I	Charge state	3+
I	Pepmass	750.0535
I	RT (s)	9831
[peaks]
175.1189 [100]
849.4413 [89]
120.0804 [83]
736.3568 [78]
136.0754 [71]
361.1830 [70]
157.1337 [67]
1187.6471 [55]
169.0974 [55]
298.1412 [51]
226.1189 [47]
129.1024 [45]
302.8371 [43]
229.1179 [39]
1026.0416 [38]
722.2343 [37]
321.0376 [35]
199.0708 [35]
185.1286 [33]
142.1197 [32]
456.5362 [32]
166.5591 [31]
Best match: ALESLPAEYSPQLLFLDADR - 90%
PTMs: none | Molecular formula: C102H158N24O33 | Error: -1.6 ppm | Intensity explained: 72% | Bonds covered: 6 of 19 | From protein: RNase adapter protein RapZ (rapZ, Q9ZA87) | Protein positions: 71-90 | Taxon: Proteus mirabilis | Observed mass: 2247.139 Da
Assigned peaks:
  120.0804 Imm-F
  136.0754 Imm-Y
  157.1337 a2
  169.0974 int. PA
  175.1189 y1
  185.1286 b2
  226.1189 int. PQ
  229.1179 int. LD
  298.1412 int. PAE
  361.1830 y3
  736.3568 y6
  849.4413 y7
  1187.6471 y10

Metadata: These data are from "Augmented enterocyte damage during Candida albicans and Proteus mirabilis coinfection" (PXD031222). The study covers Candida albicans and Proteus mirabilis HI4320. Digestion of the proteins employed trypsin. Tandem mass spectra were obtained on Q Exactive HF.